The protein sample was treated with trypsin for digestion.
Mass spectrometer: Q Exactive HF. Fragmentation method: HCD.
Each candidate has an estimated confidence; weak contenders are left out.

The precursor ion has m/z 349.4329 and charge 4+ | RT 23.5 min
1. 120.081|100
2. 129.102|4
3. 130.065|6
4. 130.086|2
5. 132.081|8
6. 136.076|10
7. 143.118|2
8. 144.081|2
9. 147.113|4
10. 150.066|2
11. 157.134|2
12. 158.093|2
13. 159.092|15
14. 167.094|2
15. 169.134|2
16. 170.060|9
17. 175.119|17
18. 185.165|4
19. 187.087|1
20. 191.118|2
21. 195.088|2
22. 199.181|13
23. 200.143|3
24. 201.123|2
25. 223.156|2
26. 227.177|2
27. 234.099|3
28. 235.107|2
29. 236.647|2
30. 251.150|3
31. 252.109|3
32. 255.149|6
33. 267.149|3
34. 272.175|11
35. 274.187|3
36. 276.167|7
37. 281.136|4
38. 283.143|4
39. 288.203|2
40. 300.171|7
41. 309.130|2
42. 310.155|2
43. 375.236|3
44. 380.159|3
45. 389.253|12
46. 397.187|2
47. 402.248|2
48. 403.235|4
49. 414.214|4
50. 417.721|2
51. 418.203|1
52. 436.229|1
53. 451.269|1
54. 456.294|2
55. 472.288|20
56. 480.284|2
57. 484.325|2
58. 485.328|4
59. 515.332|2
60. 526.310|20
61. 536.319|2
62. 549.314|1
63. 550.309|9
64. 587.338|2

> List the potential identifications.
WLNFGGGHHITR [firm, 99%]

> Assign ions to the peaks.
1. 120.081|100 imm. F
2. 129.102|4 ?
3. 130.065|6 ?
4. 130.086|2 ?
5. 132.081|8 ?
6. 136.076|10 ?
7. 143.118|2 ?
8. 144.081|2 ?
9. 147.113|4 ?
10. 150.066|2 ?
11. 157.134|2 ?
12. 158.093|2 y1-NH3
13. 159.092|15 imm. W
14. 167.094|2 internal GH-CO
15. 169.134|2 ?
16. 170.060|9 ?
17. 175.119|17 y1
18. 185.165|4 ?
19. 187.087|1 ?
20. 191.118|2 ?
21. 195.088|2 internal GH
22. 199.181|13 ?
23. 200.143|3 ?
24. 201.123|2 ?
25. 223.156|2 internal HI-CO
26. 227.177|2 ?
27. 234.099|3 ?
28. 235.107|2 ?
29. 236.647|2 ?
30. 251.150|3 internal HI
31. 252.109|3 internal GGH
32. 255.149|6 y4-NH3++
33. 267.149|3 ?
34. 272.175|11 a2
35. 274.187|3 ?
36. 276.167|7 y2
37. 281.136|4 ?
38. 283.143|4 ?
39. 288.203|2 ?
40. 300.171|7 b2
41. 309.130|2 internal GGGH
42. 310.155|2 ?
43. 375.236|3 ?
44. 380.159|3 ?
45. 389.253|12 y3
46. 397.187|2 b3-NH3
47. 402.248|2 ?
48. 403.235|4 ?
49. 414.214|4 b3
50. 417.721|2 y8++
51. 418.203|1 ?
52. 436.229|1 ?
53. 451.269|1 ?
54. 456.294|2 ?
55. 472.288|20 ?
56. 480.284|2 ?
57. 484.325|2 ?
58. 485.328|4 ?
59. 515.332|2 ?
60. 526.310|20 y4
61. 536.319|2 ?
62. 549.314|1 ?
63. 550.309|9 ?
64. 587.338|2 ?

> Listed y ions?
y1, y2, y3, y4 and y8.

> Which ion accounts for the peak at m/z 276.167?
m/z 276.167 = y2; the last 2 residues (TR), charge 1+.